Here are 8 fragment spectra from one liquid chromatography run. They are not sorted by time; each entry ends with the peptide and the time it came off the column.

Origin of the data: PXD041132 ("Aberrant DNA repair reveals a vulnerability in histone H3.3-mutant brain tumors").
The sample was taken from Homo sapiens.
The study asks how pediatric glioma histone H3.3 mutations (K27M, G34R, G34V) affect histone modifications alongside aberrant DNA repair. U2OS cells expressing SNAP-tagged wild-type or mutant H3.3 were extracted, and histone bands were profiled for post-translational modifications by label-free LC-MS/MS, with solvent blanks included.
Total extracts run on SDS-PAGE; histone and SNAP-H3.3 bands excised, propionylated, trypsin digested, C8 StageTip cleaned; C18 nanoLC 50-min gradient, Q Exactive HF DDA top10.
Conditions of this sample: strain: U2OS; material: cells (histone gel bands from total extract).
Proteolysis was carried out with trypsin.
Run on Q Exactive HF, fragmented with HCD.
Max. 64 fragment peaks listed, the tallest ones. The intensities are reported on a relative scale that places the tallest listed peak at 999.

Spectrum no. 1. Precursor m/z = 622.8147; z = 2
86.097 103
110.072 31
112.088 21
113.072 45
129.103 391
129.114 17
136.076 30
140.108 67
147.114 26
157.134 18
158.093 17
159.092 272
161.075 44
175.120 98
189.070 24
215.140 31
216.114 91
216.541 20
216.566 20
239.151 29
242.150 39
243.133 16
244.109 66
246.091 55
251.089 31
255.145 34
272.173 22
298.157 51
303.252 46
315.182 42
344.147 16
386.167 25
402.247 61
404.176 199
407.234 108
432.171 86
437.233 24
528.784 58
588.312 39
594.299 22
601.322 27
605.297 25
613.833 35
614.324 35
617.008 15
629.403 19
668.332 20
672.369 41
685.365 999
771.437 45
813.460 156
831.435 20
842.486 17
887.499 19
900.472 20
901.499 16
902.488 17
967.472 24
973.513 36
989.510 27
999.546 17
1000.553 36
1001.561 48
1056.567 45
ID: GMGWKPGEGIGR (0.99)
Fragment assignments: 86.097 immonium L/I, 112.088 immonium R-NH3, 129.114 immonium R, 158.093 y1-NH3, 159.092 immonium W, 161.075 a2, 175.120 y1, 189.070 b2, 216.114 GW-CO internal, 244.109 GW internal, 246.091 b3, 315.182 WK internal, 402.247 y4, 404.176 a4, 407.234 y8²⁺, 432.171 b4, 528.784 y10²⁺, 588.312 y6, 668.332 y7-NH3, 685.365 y7, 813.460 y8, 999.546 y9, 1056.567 y10
Elution time: 43.9 minutes

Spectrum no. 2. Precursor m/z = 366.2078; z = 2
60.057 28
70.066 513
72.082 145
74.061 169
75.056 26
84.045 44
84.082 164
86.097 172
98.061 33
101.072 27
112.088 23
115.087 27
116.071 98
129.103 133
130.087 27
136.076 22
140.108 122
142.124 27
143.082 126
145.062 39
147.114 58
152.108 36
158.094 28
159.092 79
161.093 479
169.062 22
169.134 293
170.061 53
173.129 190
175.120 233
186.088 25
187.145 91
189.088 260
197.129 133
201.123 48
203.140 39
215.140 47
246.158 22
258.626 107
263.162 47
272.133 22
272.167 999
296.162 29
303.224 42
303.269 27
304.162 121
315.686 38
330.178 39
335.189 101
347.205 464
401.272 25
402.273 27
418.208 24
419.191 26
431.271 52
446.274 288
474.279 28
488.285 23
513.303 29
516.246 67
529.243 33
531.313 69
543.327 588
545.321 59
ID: TSPVTAR (0.99)
Fragment assignments: 70.066 immonium P, 72.082 immonium V, 74.061 a1, 112.088 immonium R-NH3, 158.094 y1-NH3, 161.093 a2, 169.134 PV-CO internal, 173.129 VT-CO internal, 175.120 y1, 189.088 b2, 197.129 PV internal, 201.123 VT internal, 246.158 y2, 263.162 y5-H2O²⁺, 272.167 y5²⁺, 315.686 y6²⁺, 330.178 y3-NH3, 347.205 y3, 446.274 y4, 543.327 y5
Elution time: 26.2 minutes

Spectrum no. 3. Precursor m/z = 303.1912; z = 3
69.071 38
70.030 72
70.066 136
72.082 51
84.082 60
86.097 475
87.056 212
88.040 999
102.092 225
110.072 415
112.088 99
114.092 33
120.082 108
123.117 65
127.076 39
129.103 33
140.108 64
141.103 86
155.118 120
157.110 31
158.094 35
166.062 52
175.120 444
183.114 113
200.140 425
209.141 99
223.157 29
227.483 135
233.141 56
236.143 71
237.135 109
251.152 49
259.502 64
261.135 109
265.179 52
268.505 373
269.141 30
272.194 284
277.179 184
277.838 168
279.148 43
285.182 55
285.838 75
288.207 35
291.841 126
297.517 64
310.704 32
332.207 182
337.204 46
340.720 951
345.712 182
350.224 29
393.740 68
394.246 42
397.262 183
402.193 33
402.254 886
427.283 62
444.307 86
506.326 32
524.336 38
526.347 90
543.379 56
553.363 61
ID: NIHVIRR (0.99)
Fragment assignments: 72.082 immonium V, 86.097 immonium L/I, 87.056 a1, 110.072 immonium H, 112.088 immonium R-NH3, 157.110 y1-H2O, 158.094 y1-NH3, 175.120 y1, 200.140 a2, 209.141 HV-CO internal, 223.157 IH-CO internal, 227.483 y5³⁺, 237.135 HV internal, 251.152 IH internal, 265.179 y6³⁺, 272.194 y4²⁺, 297.517 p-NH3³⁺, 332.207 y5-NH3²⁺, 337.204 a3, 340.720 y5²⁺, 397.262 y6²⁺, 427.283 y3-NH3, 444.307 y3, 506.326 HVIR internal, 526.347 y4-NH3, 543.379 y4
Elution time: 31.1 minutes

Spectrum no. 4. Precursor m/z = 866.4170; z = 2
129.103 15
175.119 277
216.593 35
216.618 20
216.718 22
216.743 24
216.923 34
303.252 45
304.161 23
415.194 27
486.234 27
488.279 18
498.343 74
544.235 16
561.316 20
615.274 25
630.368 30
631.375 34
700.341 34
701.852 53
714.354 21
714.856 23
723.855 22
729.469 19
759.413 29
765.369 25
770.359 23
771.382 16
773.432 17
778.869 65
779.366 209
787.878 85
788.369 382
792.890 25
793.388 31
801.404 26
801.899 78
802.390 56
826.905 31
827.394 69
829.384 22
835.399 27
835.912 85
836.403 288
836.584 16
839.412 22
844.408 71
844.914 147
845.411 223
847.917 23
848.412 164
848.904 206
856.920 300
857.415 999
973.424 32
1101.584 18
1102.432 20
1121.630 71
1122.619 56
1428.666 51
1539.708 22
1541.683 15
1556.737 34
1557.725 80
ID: EAEREGATEEAVRER (0.99)
Fragment assignments: 175.119 y1, 304.161 y2, 415.194 ERE internal, 486.234 b4, 615.274 b5, 630.368 y5, 701.852 y12²⁺, 759.413 y6, 770.359 b14-H2O²⁺, 779.366 b14²⁺, 792.890 y14-H2O²⁺, 793.388 y14-NH3²⁺, 801.899 y14²⁺, 857.415 p-H2O²⁺, 973.424 b9, 1428.666 b13, 1539.708 b14-H2O, 1557.725 b14
Elution time: 29.7 minutes

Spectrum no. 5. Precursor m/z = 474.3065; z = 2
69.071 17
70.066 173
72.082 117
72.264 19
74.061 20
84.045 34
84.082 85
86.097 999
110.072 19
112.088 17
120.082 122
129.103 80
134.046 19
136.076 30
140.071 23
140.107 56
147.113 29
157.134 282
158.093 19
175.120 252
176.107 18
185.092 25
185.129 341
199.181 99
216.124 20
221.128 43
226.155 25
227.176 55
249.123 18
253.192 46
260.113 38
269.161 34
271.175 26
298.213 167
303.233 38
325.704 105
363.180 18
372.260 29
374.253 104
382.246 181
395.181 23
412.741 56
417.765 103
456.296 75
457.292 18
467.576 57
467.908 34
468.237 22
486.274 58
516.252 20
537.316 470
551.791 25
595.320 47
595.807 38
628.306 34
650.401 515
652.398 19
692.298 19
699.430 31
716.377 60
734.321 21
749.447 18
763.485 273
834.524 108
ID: LAILYAKR (0.99)
Fragment assignments: 84.082 immonium K-NH3, 86.097 immonium L/I, 112.088 immonium R-NH3, 136.076 immonium Y, 157.134 a2, 158.093 y1-NH3, 175.120 y1, 185.129 b2, 199.181 IL-CO internal, 227.176 IL internal, 269.161 y4²⁺, 298.213 b3, 325.704 y5²⁺, 374.253 y3, 382.246 y6²⁺, 417.765 y7²⁺, 537.316 y4, 650.401 y5, 763.485 y6, 834.524 y7
Elution time: 43.1 minutes

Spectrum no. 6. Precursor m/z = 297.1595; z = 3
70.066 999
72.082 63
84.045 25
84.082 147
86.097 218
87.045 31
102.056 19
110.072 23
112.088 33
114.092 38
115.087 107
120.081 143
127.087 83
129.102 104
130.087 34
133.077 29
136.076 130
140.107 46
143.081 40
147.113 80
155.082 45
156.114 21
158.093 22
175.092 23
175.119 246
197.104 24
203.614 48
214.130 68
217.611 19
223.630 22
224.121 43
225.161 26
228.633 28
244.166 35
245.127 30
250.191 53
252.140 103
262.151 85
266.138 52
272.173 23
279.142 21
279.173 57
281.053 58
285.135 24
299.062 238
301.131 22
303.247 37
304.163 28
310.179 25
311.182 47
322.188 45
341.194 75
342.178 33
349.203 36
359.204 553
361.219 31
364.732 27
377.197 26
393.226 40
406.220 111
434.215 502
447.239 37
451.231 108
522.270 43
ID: GRYGPPSR (0.99)
Fragment assignments: 70.066 immonium P, 112.088 immonium R-NH3, 127.087 GP-CO internal, 136.076 immonium Y, 155.082 GP internal, 158.093 y1-NH3, 175.119 y1, 197.104 b2-NH3, 214.130 b2, 217.611 b4²⁺, 228.633 y4²⁺, 245.127 y2-NH3, 262.151 y2, 266.138 b5²⁺, 341.194 y3-H2O, 342.178 y3-NH3, 349.203 a3, 359.204 y3, 377.197 b3, 406.220 a4, 434.215 b4
Elution time: 27.9 minutes

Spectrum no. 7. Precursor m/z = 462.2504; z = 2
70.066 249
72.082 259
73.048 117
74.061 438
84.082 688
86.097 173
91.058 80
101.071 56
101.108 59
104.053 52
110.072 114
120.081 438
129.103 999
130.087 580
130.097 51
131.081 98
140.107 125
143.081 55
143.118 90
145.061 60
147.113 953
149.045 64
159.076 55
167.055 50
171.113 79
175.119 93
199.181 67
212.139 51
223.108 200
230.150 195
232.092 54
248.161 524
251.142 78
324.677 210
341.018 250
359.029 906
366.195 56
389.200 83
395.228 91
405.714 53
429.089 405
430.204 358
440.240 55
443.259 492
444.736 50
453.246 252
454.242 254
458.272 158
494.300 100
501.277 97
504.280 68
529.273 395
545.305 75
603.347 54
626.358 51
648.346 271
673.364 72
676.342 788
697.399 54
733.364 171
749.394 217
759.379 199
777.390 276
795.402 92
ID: SARDVFTK (0.99)
Fragment assignments: 72.082 immonium V, 74.061 immonium T, 84.082 immonium K-NH3, 101.108 immonium K, 120.081 immonium F, 129.103 y1-H2O, 130.087 y1-NH3, 131.081 a2, 147.113 y1, 159.076 b2, 230.150 y2-H2O, 248.161 y2, 389.200 b7²⁺, 395.228 y3, 430.204 b4, 453.246 p-H2O²⁺, 494.300 y4, 501.277 a5, 529.273 b5, 648.346 a6, 676.342 b6, 749.394 a7, 759.379 b7-H2O, 777.390 b7
Elution time: 32.4 minutes

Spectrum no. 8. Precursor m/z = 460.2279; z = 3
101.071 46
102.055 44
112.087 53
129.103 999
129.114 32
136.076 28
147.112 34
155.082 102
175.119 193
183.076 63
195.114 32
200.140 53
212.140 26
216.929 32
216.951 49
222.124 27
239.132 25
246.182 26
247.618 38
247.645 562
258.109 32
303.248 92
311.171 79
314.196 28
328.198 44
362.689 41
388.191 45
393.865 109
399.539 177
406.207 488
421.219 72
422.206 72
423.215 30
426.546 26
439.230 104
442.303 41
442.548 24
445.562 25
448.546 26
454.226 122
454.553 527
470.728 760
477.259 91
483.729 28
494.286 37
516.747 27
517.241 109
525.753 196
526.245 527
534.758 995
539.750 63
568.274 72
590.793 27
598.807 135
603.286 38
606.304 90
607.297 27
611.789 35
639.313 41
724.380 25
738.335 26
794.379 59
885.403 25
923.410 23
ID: [-17.0265]-QAKQESTEYRR (0.99)
Fragment assignments: 101.071 immonium Q, 102.055 immonium E, 112.087 immonium R-NH3, 129.114 immonium R, 136.076 immonium Y, 155.082 a2, 175.119 y1, 183.076 b2, 200.140 AK internal, 239.132 y3-NH3²⁺, 247.645 y3²⁺, 258.109 QE internal, 311.171 b3, 314.196 y2-NH3, 328.198 AKQ internal, 362.689 y5²⁺, 399.539 y9³⁺, 406.207 y6²⁺, 421.219 b4-H2O, 422.206 b4-NH3, 423.215 y10³⁺, 439.230 b4, 454.226 p-H2O³⁺, 454.553 p-NH3³⁺, 470.728 y7²⁺, 477.259 y3-NH3, 494.286 y3, 525.753 y8-H2O²⁺, 526.245 y8-NH3²⁺, 534.758 y8²⁺, 568.274 b5, 598.807 y9²⁺, 606.304 y4-NH3, 724.380 y5, 738.335 b7-H2O, 794.379 y6-NH3, 885.403 b8
Elution time: 26.8 minutes